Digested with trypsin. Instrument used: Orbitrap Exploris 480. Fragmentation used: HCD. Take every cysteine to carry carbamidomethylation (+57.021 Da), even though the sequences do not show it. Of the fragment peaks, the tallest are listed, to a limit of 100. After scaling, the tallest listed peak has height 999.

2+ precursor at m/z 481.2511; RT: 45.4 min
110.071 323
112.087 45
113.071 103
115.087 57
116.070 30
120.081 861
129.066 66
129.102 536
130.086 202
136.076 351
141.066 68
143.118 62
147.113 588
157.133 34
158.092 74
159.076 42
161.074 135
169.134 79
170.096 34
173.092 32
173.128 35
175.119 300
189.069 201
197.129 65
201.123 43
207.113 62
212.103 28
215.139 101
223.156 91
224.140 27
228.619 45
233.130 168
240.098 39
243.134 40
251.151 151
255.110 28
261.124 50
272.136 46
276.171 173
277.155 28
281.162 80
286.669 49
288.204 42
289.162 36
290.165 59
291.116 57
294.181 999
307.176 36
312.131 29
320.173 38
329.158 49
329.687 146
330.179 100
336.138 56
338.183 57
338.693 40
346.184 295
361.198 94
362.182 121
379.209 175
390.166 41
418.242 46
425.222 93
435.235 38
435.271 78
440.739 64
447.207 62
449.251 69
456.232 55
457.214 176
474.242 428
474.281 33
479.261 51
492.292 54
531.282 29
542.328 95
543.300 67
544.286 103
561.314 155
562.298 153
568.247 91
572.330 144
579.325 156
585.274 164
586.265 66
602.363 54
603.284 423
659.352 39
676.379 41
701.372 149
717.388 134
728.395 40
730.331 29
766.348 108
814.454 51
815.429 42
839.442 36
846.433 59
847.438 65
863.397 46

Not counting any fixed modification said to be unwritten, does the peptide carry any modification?
Yes. Modification entry: oxidation on M1.

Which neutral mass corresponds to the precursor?
960.488 Da; that is (m/z − 1.00728) times 2.

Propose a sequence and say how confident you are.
{"M[+15.9949]LEHFIR": "99%"}

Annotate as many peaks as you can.
* 110.071 = imm. H
* 112.087 = imm. R-NH3
* 120.081 = imm. F
* 158.092 = y1-NH3
* 175.119 = y1
* 197.129 = b2-CH4SO
* 233.130 = a2
* 255.110 = b4-H2O++
* 261.124 = b2
* 286.669 = y4++
* 288.204 = y2
* 390.166 = b3
* 418.242 = y3-NH3
* 435.271 = y3
* 449.251 = precursor-CH4SO++
* 572.330 = y4
* 701.372 = y5
* 814.454 = y6

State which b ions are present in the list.
b2 and b3.

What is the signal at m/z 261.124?
The peak at m/z 261.124 is the ion b2, which here means the first 2 residues (ML), charge 1+.

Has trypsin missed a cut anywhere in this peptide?
The peptide contains none.